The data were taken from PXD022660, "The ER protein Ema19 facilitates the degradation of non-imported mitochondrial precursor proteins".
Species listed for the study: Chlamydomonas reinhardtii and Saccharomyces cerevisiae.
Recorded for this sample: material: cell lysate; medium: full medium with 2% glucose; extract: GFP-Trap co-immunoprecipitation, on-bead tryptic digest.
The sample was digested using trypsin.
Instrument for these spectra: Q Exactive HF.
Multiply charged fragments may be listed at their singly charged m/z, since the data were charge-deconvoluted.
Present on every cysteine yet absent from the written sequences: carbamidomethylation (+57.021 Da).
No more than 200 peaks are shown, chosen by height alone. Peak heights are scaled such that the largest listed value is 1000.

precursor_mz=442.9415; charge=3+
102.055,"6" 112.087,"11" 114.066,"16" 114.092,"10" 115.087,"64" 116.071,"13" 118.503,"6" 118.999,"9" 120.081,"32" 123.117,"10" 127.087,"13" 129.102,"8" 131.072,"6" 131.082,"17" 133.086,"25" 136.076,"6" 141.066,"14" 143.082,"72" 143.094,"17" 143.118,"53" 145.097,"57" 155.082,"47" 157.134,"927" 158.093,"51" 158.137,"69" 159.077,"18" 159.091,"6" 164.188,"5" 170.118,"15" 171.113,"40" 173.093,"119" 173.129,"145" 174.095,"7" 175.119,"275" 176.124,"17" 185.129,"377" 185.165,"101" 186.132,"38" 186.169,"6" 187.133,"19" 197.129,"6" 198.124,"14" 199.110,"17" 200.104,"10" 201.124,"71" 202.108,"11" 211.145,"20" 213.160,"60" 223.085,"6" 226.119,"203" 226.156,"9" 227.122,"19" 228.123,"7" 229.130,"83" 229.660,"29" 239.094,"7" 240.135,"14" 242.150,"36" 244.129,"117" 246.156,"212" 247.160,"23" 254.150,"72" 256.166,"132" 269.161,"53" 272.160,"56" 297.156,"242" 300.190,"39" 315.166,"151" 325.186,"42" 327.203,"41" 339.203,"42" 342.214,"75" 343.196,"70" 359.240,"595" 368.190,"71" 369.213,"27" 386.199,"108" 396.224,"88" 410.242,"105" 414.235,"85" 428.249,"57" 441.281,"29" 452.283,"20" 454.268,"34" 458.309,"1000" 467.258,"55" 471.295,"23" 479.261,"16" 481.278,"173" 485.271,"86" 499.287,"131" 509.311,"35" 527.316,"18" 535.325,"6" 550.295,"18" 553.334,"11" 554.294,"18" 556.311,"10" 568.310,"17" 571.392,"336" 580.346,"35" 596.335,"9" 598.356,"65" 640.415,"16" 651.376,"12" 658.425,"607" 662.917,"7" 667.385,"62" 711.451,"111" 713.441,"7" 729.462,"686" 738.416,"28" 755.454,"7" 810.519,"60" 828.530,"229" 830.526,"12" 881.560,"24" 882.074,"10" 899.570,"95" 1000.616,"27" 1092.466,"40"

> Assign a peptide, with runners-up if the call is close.
AIAATAVASLVLAR
Estimated probability: 99%

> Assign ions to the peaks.
458.309,y4
157.134,a2
729.462,y7
658.425,y6
359.240,y3
185.129,b2
571.392,y5
175.119,y1
828.530,y8
246.156,y2
226.119,internal AAT-H2O
481.278,b6-H2O
315.166,internal AATA
173.129,internal SL-CO
256.166,b3
499.287,b6
173.093,internal AT
244.129,internal AAT
711.451,y7-H2O
410.242,b5-H2O
185.165,internal LV-CO
899.570,y9
229.130,y2-NH3
342.214,y3-NH3
254.150,internal TAV-H2O
143.082,internal AA
201.124,internal SL
343.196,internal ATAV
158.137,a2 13C
598.356,b7
115.087,internal AA-CO
810.519,y8-H2O
213.160,internal LV
145.097,internal AT-CO
428.249,b5
272.160,internal TAV
143.118,internal AV-CO
158.093,y1-NH3
155.082,internal AT-H2O
327.203,b4
171.113,internal AV
300.190,internal SLV
186.132,b2 13C
242.150,internal AVA
580.346,b7-H2O
229.660,y4^2
441.281,y4-NH3
738.416,b9-H2O
1000.616,y10
881.560,y9-H2O
247.160,y2 13C
471.295,a6
227.122,internal AAT-H2O 13C
159.077,internal AS
131.082,internal AS-CO
176.124,y1 13C
640.415,y6-H2O
141.066,internal AS-H2O
651.376,b8-H2O
112.087,imm(R-NH3)
174.095,internal AT 13C
228.123,internal AAT-H2O 13C2
186.169,internal LV-CO 13C

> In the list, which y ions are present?
y1, y2, y3, y4, y5, y6, y7, y8, y9 and y10.

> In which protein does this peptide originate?
Large ribosomal subunit protein uL4A (RPL4A, P10664, Saccharomyces cerevisiae), residues 125 to 138 (shared; other genes: 1).

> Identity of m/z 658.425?
m/z 658.425 is assigned as y6, that is, the last 6 residues (SLVLAR), charge 1+.

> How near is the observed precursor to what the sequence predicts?
Calculation gives m/z 442.9416, hence an error of -0.3 ppm.